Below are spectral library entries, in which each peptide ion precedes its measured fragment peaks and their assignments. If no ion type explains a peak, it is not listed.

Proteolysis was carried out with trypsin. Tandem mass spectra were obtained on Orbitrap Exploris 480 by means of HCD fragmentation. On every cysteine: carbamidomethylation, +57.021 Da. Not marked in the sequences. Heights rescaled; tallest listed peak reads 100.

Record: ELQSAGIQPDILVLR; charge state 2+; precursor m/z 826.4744
101.071 / 45 Imm-Q | 175.119 / 12 y1 | 215.139 / 19 a2 | 225.124 / 12 b2-18 | 242.149 / 15 internal-AGI
243.133 / 14 b2 | 339.203 / 28 internal-IQP | 353.181 / 22 b3-18 | 371.190 / 15 b3 | 440.210 / 18 b4-18
511.250 / 11 b5-18 | 568.271 / 16 b6-18 | 586.286 / 12 b6 | 613.438 / 14 y5 | 936.550 / 12 y8-17
953.579 / 76 y8 | 1066.667 / 22 y9 | 1123.683 / 100 y10 | 1194.723 / 31 y11 | 1281.752 / 57 y12
Est. probability: 99%